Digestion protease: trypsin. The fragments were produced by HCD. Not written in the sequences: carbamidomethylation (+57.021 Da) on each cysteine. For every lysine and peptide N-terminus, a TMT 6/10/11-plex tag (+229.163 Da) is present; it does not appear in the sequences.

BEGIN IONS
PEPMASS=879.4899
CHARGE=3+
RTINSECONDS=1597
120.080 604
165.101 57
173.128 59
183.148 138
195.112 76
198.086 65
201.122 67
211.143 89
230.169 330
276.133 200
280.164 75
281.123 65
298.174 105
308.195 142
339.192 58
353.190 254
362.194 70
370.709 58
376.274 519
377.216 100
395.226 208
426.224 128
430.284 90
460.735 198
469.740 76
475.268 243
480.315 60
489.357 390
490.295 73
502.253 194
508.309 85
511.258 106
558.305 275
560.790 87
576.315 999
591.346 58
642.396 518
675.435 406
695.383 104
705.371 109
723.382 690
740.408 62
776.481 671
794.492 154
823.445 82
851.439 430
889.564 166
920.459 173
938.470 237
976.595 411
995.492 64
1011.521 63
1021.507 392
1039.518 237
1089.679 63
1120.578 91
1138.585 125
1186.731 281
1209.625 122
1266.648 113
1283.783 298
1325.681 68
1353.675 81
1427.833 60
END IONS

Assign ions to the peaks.
- y1 +K, 376.274
- y2 +L, 489.357
- y3 +W, 675.435
- y4 +T, 776.481
- y5 +I, 889.564
- y6 +S, 976.595
- y7 +I, 1089.679
- y8 +P, 1186.731
- y9 +P, 1283.783
- y9 2+, 642.396
- y11 +GS, 1427.833
- b3 +SSA, 475.268
- b4 +T, 576.315
- b5 +F, 723.382
- b6 +Q, 851.439
- b7 +S, 938.470
- b8 +T, 1039.518
- b9 +V, 1138.585
- b10 +A, 1209.625
- b11 +G, 1266.648
- b12 +S, 1353.675
- b4-H2O, 558.305
- b5-H2O, 705.371
- b7-H2O, 920.459
- b8-H2O, 1021.507
- b9-H2O, 1120.578
- a5, 695.383
- a6, 823.445
- a8, 1011.521
- a12, 1325.681
- int. TV-CO, 173.128
- int. PI-CO, 183.148
- int. PP, 195.112
- int. TV, 201.122
- int. PI, 211.143
- int. FQ, 276.133
- int. PIS-H2O, 280.164
- int. PIS, 298.174
- int. PPI, 308.195
- int. SPPI, 395.226
- int. PPISI, 508.309
- imm. F, 120.080
- tag ion, 230.169

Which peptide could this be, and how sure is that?
SSATFQSTVAGSPPISITWLK
Certainty: very strong, 99%

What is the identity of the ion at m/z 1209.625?
The m/z 1209.625 peak is b10, meaning the first 10 residues (SSATFQSTVA), charge 1+.

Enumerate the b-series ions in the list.
b3, b4, b5, b6, b7, b8, b9, b10, b11 and b12.